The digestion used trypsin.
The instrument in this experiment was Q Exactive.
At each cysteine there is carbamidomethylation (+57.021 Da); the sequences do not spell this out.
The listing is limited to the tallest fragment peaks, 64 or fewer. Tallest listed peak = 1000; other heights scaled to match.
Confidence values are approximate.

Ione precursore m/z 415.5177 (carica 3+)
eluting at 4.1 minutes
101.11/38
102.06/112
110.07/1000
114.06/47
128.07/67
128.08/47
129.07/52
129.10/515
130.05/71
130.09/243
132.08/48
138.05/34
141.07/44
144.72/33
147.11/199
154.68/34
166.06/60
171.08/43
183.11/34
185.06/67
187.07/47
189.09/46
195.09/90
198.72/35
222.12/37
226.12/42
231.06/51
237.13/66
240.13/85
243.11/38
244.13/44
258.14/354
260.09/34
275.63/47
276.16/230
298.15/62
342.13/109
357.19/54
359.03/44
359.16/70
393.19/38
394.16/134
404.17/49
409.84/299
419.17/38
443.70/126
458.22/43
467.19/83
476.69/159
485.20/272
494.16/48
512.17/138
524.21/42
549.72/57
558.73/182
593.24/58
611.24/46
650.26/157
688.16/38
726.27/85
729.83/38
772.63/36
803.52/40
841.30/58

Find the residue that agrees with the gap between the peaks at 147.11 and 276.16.
Gap: 129.05 | Match: glutamate (E) | Residue mass: 129.04

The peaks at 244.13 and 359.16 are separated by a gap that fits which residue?
Gap 115.03: aspartate (D), residue mass 115.03.

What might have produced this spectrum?
#1 KDDVHGSDDEK (prob. 99%)

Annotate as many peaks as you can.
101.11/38 [a1]
102.06/112 [imm. E]
110.07/1000 [imm. H]
114.06/47 [b2-NH3^2]
128.07/67 [?]
128.08/47 [?]
129.07/52 [?]
129.10/515 [y1-H2O]
130.05/71 [?]
130.09/243 [y1-NH3]
132.08/48 [?]
138.05/34 [?]
141.07/44 [?]
144.72/33 [?]
147.11/199 [y1]
154.68/34 [?]
166.06/60 [?]
171.08/43 [b3-H2O^2]
183.11/34 [?]
185.06/67 [?]
187.07/47 [?]
189.09/46 [?]
195.09/90 [internal HG]
198.72/35 [?]
222.12/37 [?]
226.12/42 [b2-H2O]
231.06/51 [internal DD]
237.13/66 [internal VH]
240.13/85 [?]
243.11/38 [?]
244.13/44 [b2]
258.14/354 [y2-H2O]
260.09/34 [internal GSD]
275.63/47 [?]
276.16/230 [y2]
298.15/62 [b5^2]
342.13/109 [b3-NH3]
357.19/54 [?]
359.03/44 [?]
359.16/70 [b3]
393.19/38 [?]
394.16/134 [y7^2]
404.17/49 [?]
409.84/299 [p-NH3^3]
419.17/38 [b8-NH3^2]
443.70/126 [y8^2]
458.22/43 [b4]
467.19/83 [internal DDVH]
476.69/159 [b9-NH3^2]
485.20/272 [b9^2]
494.16/48 [?]
512.17/138 [?]
524.21/42 [?]
549.72/57 [b10^2]
558.73/182 [y10^2]
593.24/58 [y5]
611.24/46 [?]
650.26/157 [y6]
688.16/38 [?]
726.27/85 [?]
729.83/38 [?]
772.63/36 [?]
803.52/40 [?]
841.30/58 [?]